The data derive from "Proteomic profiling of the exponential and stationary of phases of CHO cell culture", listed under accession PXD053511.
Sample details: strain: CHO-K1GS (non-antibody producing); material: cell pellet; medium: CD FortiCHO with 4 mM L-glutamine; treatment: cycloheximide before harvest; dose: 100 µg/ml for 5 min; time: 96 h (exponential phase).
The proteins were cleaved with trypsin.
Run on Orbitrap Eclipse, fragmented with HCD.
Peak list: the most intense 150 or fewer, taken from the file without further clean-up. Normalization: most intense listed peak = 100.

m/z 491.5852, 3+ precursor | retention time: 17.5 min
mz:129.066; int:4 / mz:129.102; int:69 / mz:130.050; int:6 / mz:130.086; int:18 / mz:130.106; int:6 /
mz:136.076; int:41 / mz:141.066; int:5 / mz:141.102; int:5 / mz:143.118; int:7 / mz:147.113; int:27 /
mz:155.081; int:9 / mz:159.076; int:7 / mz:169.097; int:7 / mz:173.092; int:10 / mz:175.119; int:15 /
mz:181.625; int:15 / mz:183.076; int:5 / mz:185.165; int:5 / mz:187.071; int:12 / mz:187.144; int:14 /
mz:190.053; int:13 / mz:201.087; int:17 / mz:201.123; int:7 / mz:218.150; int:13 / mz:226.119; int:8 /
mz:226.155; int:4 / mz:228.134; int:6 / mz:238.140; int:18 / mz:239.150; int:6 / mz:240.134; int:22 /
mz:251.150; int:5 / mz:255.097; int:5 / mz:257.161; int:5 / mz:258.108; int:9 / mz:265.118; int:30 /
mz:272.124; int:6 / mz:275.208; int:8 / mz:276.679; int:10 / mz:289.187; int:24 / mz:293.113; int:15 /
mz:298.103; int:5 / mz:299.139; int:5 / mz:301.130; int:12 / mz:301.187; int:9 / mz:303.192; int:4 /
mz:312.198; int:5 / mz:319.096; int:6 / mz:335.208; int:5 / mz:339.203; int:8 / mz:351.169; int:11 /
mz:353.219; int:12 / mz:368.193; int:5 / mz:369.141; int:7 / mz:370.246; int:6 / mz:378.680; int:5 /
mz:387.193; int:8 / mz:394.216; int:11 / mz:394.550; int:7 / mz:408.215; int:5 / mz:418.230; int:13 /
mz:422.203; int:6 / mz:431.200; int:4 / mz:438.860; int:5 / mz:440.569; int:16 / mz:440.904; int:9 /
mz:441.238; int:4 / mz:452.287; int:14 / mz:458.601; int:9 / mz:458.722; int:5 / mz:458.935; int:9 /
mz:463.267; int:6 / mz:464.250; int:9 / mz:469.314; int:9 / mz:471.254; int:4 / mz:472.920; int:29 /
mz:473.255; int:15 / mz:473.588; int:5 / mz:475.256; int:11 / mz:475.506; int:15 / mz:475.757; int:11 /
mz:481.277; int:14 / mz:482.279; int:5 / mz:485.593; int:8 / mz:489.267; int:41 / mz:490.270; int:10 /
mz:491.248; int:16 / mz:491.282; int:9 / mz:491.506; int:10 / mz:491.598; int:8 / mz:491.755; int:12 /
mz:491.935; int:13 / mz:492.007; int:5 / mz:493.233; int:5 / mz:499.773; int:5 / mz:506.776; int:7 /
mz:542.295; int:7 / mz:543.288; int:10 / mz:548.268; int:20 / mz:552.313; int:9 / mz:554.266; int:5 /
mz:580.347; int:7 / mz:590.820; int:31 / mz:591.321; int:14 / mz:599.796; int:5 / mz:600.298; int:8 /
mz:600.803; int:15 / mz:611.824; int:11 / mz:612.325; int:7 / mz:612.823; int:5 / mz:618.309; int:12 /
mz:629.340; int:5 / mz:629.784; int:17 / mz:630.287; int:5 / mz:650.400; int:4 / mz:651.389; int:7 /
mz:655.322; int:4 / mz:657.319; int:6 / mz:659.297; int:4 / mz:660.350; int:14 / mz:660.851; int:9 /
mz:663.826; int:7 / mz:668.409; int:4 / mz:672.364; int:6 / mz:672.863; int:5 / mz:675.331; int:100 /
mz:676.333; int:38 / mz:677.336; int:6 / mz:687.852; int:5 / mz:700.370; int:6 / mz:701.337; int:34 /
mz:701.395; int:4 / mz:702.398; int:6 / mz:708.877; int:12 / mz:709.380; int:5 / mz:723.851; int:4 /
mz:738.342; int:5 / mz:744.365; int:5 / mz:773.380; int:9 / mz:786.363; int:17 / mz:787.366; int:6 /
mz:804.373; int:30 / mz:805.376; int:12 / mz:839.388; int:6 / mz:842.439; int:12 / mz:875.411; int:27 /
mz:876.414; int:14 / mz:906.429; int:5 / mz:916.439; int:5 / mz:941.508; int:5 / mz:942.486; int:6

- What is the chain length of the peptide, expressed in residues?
  Residue count: 13.

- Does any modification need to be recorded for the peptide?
  Modifications to report: none.

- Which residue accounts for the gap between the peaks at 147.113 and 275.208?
  A residue mass of 128.095, that of lysine (K), matches the observed gap of 128.095.

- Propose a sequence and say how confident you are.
  YEPAAVSEHVDKK
Posterior probability: 0.99

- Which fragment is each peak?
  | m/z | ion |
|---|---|
| 129.102 | y1-H2O |
| 136.076 | Imm-Y |
| 590.820 | y11++ |
| 265.118 | a2 |
| 147.113 | y1 |
| 130.086 | y1-NH3 |
| 293.113 | b2 |
| 591.321 | y11++ M+1 |
| 842.439 | y7 |
| 394.216 | y11+++ |
| 275.208 | y2 |
| 394.550 | y11+++ M+1 |
| 506.776 | y9++ |
| 542.295 | y10++ |
| 663.826 | b12++ |
| 130.106 | y1-H2O M+1 |
| 941.508 | y8 |
| 471.254 | y8++ |